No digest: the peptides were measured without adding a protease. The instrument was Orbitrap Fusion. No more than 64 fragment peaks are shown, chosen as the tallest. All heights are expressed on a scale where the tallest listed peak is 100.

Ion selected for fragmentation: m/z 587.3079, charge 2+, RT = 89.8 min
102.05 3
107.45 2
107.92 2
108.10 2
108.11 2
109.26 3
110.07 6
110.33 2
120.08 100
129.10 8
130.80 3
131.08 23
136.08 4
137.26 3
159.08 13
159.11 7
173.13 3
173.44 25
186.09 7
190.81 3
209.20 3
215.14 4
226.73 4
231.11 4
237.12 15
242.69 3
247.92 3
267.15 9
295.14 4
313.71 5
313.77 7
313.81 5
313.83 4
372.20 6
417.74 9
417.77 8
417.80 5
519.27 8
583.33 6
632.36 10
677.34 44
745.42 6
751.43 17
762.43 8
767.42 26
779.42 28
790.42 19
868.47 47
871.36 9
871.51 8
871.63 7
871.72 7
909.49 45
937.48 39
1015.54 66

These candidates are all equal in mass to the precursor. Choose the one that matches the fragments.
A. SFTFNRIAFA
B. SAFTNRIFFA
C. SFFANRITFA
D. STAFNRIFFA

Choice B, SAFTNRIFFA. Matching b and y ions: 2 for A, 8 for B, 2 for C and 5 for D.

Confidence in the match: 99%
Fragment matches:
120.08 immonium F
1015.54 y8
868.47 y7
909.49 a8
677.34 b6
937.48 b8
767.42 y6
131.08 a2
790.42 b7
237.12 y2
159.08 b2
267.15 internal FF-CO
762.43 a7
519.27 internal FTNR
372.20 internal TNR
295.14 internal FF